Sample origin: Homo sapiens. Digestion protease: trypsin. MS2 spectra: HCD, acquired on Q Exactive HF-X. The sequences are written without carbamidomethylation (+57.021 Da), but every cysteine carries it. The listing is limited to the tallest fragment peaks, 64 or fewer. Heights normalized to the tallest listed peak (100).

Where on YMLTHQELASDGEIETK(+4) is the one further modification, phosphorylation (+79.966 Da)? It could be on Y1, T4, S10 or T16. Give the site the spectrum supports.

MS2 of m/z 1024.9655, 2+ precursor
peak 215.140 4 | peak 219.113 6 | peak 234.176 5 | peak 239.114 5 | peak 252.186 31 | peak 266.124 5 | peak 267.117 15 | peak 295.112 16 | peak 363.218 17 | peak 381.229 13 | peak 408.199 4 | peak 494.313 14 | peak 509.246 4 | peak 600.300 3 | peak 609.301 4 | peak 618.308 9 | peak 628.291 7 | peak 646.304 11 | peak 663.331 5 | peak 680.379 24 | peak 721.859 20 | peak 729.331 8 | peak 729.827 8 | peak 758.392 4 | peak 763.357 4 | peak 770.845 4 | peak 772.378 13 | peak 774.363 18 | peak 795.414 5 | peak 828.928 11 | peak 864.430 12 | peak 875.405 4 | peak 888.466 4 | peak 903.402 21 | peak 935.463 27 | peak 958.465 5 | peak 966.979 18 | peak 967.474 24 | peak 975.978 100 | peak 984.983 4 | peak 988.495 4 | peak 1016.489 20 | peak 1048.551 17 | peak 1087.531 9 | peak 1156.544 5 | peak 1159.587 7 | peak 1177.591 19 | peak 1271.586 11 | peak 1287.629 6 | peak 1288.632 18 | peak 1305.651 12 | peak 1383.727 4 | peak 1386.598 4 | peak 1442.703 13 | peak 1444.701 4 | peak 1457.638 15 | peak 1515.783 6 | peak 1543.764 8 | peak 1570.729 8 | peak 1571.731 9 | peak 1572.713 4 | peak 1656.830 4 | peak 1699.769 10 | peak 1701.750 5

A modification at S10 accounts for b(6) at 774.363, b(7) at 903.402 and b(8) at 1016.489, whereas one at T4 does not. Looking at y(2) at 252.186, y(4) at 494.313 and y(6) at 680.379, the match is with S10, not with T16. When tested against b(6) at 774.363, b(7) at 903.402 and b(8) at 1016.489, the placement at S10 holds and the placement at Y1 does not. site: S10 | peptide: YMLTHQELAS(ph)DGEIETK(+4).

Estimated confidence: firm
Assignments: y(2) 252.19 | y(3) 381.23 | y(4) 494.31 | y(6) 680.38 | y(7) 795.41 | y(13)++ 770.85 | b(2) 295.11 | b(3) 408.20 | b(4) 509.25 | b(5) 646.30 | b(6) 774.36 | b(7) 903.40 | b(8) 1016.49 | b(9) 1087.53 | y(2)-H2O 234.18 | y(3)-H2O 363.22 | y(8)-H3PO4 864.43 | y(9)-H3PO4 935.46 | y(10)-H3PO4 1048.55 | y(11)-H3PO4 1177.59 | y(12)-H3PO4 1305.65 | y(12)-NH3 1386.60 | y(13)-H3PO4 1442.70 | y(13)-H3PO4++ 721.86 | y(14)-H3PO4 1543.76 | y(14)-H3PO4++ 772.38 | y(15)-H3PO4 1656.83 | y(15)-H3PO4++ 828.93 | b(5)-H2O 628.29 | b(10)-H3PO4 1156.54 | b(11)-H3PO4 1271.59 | b(13)-H3PO4 1457.64 | b(13)-H3PO4++ 729.33 | b(14)-H3PO4 1570.73 | b(15)-H3PO4 1699.77 | a(2) 267.12 | a(5) 618.31 | a(7) 875.41 | a(8) 988.50 | parent-H3PO4++ 975.98 | int(LT) 215.14 | int(TH) 239.11 | int(HQ) 266.12 | b(13)-H3PO4++ isotope 729.83 | b(14)-H3PO4 isotope 1571.73